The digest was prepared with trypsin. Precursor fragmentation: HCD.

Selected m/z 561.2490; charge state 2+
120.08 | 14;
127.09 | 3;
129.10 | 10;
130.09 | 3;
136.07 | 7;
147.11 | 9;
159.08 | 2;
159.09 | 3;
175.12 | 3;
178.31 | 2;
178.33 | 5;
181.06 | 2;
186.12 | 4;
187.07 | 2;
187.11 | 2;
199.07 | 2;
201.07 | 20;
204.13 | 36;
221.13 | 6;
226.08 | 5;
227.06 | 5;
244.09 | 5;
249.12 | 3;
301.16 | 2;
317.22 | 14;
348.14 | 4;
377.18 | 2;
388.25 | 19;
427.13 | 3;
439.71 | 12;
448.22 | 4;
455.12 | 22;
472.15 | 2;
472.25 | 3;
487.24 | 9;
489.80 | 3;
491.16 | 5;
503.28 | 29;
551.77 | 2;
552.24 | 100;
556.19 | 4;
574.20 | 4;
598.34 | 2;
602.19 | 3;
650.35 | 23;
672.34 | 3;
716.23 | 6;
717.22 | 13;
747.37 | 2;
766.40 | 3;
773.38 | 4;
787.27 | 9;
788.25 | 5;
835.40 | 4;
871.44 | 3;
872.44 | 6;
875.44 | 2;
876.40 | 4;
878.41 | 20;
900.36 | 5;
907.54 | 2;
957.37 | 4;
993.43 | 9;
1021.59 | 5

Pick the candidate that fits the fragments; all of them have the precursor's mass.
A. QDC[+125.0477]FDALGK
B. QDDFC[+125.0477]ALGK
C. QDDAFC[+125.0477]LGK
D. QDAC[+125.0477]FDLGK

Answer: A

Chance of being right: 99%
Marked peaks:
147.11,y1
204.13,y2
317.22,y3
388.25,y4
503.28,y5
650.35,y6
878.41,y7
439.71,y7++
993.43,y8
244.09,b2
472.15,b3
129.10,y1-H2O
130.09,y1-NH3
186.12,y2-H2O
187.11,y2-NH3
226.08,b2-H2O
227.06,b2-NH3
455.12,b3-NH3
602.19,b4-NH3
716.23,b5-H2O
717.22,b5-NH3
787.27,b6-H2O
788.25,b6-NH3
900.36,b7-H2O
957.37,b8-H2O
552.24,p-H2O++
159.08,int(DA-CO)
187.07,int(DA)
491.16,int(DC[+125.0477]F)
120.08,imm. F